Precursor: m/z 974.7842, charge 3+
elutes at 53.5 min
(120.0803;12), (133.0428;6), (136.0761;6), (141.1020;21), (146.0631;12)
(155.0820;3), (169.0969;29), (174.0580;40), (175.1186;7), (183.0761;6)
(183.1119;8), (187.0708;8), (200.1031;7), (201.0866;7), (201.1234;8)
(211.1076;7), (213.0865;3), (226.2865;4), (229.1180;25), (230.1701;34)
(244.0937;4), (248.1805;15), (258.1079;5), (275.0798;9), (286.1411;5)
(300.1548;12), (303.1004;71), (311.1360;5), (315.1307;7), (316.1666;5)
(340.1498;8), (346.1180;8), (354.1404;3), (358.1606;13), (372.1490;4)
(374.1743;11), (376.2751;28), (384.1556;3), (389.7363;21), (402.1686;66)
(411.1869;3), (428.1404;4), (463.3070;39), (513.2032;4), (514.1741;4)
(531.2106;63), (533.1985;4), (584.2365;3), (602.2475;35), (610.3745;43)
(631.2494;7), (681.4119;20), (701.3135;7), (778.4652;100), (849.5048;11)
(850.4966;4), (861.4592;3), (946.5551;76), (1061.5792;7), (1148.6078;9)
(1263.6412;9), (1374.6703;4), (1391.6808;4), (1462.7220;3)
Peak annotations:
- y(1), 376.2751
- y(2), 463.3070
- y(3), 610.3745
- y(4), 681.4119
- y(5), 778.4652
- y(5) 2+, 389.7363
- y(6), 849.5048
- y(7), 946.5551
- y(8), 1061.5792
- y(9), 1148.6078
- y(10), 1263.6412
- y(12), 1462.7220
- b(1), 174.0580
- b(2), 303.1004
- b(3), 402.1686
- b(4), 531.2106
- b(5), 602.2475
- b(6), 701.3135
- y(11)-NH3, 1374.6703
- b(3)-H2O, 384.1556
- b(4)-H2O, 513.2032
- b(5)-H2O, 584.2365
- a(1), 146.0631
- a(3), 374.1743
- PA-CO internal, 141.1020
- PA internal, 169.0969
- EA-H2O internal, 183.0761
- GE internal, 187.0708
- AQ internal, 200.1031
- EA internal, 201.0866
- EV-CO internal, 201.1234
- EV-H2O internal, 211.1076
- DP internal, 213.0865
- EV internal, 229.1180
- QD internal, 244.0937
- AGE internal, 258.1079
- C(cam)GG internal, 275.0798
- GEV internal, 286.1411
- VEA internal, 300.1548
- AQD internal, 315.1307
- PAF internal, 316.1666
- EVE-H2O internal, 340.1498
- C(cam)GGA internal, 346.1180
- EVE internal, 358.1606
- imm(F), 120.0803
- imm(C(cam)), 133.0428
- tag ion, 230.1701
Proposed sequence: (ac)-MEVEAVC(cam)GGAGEVEAQDSDPAPAFSK(tmt)
Match confidence: 99%
Formula: C120[13C]4H193N30[15N]O46S2
Mass error: +1.6 ppm
Source protein: Replication factor C subunit 2 (RFC2, P35250)
Protein's organism: Homo sapiens
Observed mass: 2921.331 Da
Residues the ladder does not order: C7-E14, A15-Q16

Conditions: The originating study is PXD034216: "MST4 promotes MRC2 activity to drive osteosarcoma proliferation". Species of origin: Homo sapiens. Sample conditions: strain: SaOS-2; material: osteosarcoma cells; tmt mix: MST4 overexpression and empty vector control, three replicates each. Digestion protease: trypsin. Fragment spectra were generated by HCD and measured on Orbitrap Fusion.